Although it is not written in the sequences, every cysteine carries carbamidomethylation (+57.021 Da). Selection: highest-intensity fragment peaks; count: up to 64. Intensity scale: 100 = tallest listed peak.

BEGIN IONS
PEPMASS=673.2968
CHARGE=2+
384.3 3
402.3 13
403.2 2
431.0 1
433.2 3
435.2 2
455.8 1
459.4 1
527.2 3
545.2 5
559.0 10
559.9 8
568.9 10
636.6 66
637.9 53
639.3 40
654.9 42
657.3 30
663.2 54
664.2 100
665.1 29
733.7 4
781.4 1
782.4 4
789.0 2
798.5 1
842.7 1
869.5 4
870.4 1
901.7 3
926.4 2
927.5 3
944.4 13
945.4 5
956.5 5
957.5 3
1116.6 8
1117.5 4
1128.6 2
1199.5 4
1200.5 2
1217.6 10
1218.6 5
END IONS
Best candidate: KTCSSCGYPSAK (prob. 99%)
Molecular formula: C54H88N16O20S2
Calculated monoisotopic mass: 1344.5802 Da
Share of listed intensity explained: 36%
Cleavages seen: 8 of 11
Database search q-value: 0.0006
Protein match: Large ribosomal subunit protein eL37B (RPL37B, P51402)
Position in protein: 32-43
Taxon: Saccharomyces cerevisiae
Neutral mass: 1344.579 Da
Fragment annotation: y4-H2O at 384.3 | y4 at 402.3 | y4 isotope at 403.2 | y8++ at 435.2 | b4-H2O at 459.4 | y10++ at 559.0 | parent-H2O++ at 664.2 | b7 at 781.4 | y7 at 782.4 | y8 at 869.5 | y8 isotope at 870.4 | b8-H2O at 926.4 | b8-NH3 at 927.5 | b8 at 944.4 | b8 isotope at 945.4 | y9 at 956.5 | y9 isotope at 957.5 | y10 at 1116.6 | y10 isotope at 1117.5 | b10 at 1128.6 | y11 at 1217.6 | y11 isotope at 1218.6

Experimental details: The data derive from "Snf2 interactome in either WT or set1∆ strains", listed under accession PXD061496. The sample under study is from Saccharomyces cerevisiae. The sample: material: Snf2-GFP affinity purification; extract: GFP nanobody pull-down, in-gel trypsin digest. Digest: trypsin. Recorded on Orbitrap Fusion. Expect fragment mass errors of up to 0.5 m/z.